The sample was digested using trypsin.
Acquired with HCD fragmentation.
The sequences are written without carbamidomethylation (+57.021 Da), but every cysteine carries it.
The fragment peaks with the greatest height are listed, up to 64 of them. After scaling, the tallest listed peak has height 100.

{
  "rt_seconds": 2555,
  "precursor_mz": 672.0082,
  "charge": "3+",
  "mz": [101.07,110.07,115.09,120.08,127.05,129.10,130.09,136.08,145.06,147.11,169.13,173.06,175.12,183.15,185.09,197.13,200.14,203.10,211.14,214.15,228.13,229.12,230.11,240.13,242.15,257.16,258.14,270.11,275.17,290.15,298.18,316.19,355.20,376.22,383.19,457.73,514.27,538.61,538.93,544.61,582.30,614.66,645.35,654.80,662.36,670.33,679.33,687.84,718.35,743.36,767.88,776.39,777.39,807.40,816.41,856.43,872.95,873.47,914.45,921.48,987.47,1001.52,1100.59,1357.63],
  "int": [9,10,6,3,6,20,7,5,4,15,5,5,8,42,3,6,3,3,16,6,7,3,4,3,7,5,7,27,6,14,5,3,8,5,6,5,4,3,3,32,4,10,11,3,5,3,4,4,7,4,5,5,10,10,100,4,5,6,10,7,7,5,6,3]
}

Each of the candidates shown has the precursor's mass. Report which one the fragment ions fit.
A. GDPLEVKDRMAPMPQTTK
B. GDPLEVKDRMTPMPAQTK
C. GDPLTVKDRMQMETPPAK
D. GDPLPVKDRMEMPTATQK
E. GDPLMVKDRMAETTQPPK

GDPLPVKDRMEMPTATQK, candidate D.

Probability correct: 0.99
Peak annotations:
imm. Q: 101.07
y1-H2O: 129.10
y1-NH3: 130.09
a2: 145.06
y1: 147.11
int(PV-CO): 169.13
b2: 173.06
int(PL-CO): 183.15
int(PV): 197.13
int(PL): 211.14
int(TQ): 230.11
y2-H2O: 257.16
y2-NH3: 258.14
b3: 270.11
y2: 275.17
a4: 355.20
y3: 376.22
b4: 383.19
y15 3+: 582.30
y16 3+: 614.66
y6: 645.35
y12 2+: 718.35
y13 2+: 767.88
y7: 776.39
y14-H2O 2+: 807.40
y14 2+: 816.41
y15 2+: 872.95
y16 2+: 921.48